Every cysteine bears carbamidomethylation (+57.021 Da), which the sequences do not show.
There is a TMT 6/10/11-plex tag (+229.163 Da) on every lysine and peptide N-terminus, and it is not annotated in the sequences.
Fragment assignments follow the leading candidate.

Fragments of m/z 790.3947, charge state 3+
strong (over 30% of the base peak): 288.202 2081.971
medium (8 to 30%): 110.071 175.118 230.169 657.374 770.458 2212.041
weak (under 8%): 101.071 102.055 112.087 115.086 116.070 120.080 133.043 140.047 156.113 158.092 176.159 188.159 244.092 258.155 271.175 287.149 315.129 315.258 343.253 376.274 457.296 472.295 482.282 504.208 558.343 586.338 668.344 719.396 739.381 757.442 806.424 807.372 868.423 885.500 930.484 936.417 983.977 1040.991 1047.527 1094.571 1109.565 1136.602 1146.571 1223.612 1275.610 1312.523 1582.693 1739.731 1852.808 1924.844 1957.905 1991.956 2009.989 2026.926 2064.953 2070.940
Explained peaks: 175.118 (y1); 288.202 (y2); 1094.571 (y8); 1223.612 (y9); 2026.926 (y16); 343.253 (b1); 457.296 (b2); 586.338 (b3); 657.374 (b4); 770.458 (b5); 930.484 (b6); 1146.571 (b8); 1275.610 (b9); 983.977 (b14 2+); 2081.971 (b15); 158.092 (y1-NH3); 271.175 (y2-NH3); 1582.693 (y12-NH3); 2064.953 (b15-NH3); 315.258 (a1); 558.343 (a3); 244.092 (internal NE); 315.129 (internal NEA); 504.208 (internal PYQD); 101.071 (Q immonium); 102.055 (E immonium); 112.087 (R-NH3 immonium); 120.080 (F immonium); 133.043 (C(cam) immonium); 230.169 (whole tag)
Top candidate: INEAICTDEFRPYQDIR (prob. 0.99)
Modified residues: only the fixed ones; Elemental formula: C100[13C]4H162N27[15N]O33S; Precursor mass error: -2.6 ppm; Share of listed intensity explained: 69%; Bonds covered: 11 of 16; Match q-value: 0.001; Precursor neutral mass: 2368.162 Da; Order not shown by the fragments: T7-D8, F10-Q14

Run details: Source species: Nematostella vectensis. Recorded for this sample: material: decellularized mesoglea (extracellular matrix). Proteolytic enzyme: trypsin. Instrument | Q Exactive.